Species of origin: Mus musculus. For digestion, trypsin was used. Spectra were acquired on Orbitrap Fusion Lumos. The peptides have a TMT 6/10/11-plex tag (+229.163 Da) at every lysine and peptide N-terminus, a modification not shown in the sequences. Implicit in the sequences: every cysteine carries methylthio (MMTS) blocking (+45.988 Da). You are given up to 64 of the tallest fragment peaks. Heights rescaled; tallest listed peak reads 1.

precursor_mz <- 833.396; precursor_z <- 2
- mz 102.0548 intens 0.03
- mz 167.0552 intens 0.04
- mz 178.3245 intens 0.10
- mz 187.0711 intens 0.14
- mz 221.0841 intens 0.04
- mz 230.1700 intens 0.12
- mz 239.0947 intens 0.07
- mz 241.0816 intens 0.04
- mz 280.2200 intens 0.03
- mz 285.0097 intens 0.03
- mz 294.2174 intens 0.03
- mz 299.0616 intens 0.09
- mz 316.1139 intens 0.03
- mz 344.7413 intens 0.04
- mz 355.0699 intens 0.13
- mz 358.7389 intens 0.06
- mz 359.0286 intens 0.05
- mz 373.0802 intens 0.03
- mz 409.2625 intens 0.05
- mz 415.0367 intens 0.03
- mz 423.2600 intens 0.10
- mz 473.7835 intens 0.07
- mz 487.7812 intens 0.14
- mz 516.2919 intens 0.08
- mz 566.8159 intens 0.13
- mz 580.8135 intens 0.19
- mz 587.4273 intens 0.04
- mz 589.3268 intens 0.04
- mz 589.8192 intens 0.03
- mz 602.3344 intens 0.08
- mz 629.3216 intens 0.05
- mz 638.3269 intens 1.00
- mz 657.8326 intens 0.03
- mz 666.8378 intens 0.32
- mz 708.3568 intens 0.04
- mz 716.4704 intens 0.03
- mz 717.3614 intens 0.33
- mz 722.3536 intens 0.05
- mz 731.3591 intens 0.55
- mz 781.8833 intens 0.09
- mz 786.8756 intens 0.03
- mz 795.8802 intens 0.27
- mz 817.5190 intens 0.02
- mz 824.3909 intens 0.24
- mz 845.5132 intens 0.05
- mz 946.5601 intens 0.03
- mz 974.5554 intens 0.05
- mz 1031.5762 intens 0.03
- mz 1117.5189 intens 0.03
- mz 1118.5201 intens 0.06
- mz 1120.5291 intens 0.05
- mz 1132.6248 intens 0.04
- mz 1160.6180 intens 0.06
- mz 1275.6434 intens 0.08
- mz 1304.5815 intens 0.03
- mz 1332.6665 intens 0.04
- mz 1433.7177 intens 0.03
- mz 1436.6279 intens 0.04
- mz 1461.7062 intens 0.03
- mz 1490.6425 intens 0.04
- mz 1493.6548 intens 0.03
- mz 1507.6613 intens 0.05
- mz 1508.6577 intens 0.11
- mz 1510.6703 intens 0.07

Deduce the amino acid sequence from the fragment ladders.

For the precursor at m/z 833.396 in charge state 2+, the neutral mass is 1664.777 Da.

Here is the b series, read from the N-terminus and starting from a proton (1.007):
b1 587.4273: +586.4200 = K(+229.16) with the terminal +229.16
b2 716.4704: +129.0431 = E
b3 845.5132: +129.0428 = E
b4 974.5554: +129.0422 = E
b5 1031.5762: +57.0208 = G
b6 1160.6180: +129.0418 = E
b7 1275.6434: +115.0254 = D
b8 1332.6665: +57.0231 = G
b9 1461.7062: +129.0397 = E
Last b -> MH+ - H2O (whole peptide): 186.07 = perhaps W, or A + D, or E + G (order unknown)

Combined: KEEEGEDGE{186.07}. These steps give only the mass of each gap.

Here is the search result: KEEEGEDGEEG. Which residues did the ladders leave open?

Gap 186.07 -> EG (186.064)
Peptide mass: 1664.778 Da (calculated).

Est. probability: 99%
Matched peaks: E immonium 102.05, y2-H2O+ 187.07, whole tag 230.17, y3-H2O+ 316.11, b5++ 516.29, b6++ 580.81, b1+ 587.43, b7-H2O++ 629.32, b7++ 638.33, b8-H2O++ 657.83, b8++ 666.84, b2+ 716.47, b9-H2O++ 722.35, b9++ 731.36, b10-H2O++ 786.88, b10++ 795.88, a3+ 817.52, prec-H2O++ 824.39, b3+ 845.51, a4+ 946.56, b4+ 974.56, b5+ 1031.58, a6+ 1132.62, b6+ 1160.62, b7+ 1275.64, b8+ 1332.67, a9+ 1433.72, b9+ 1461.71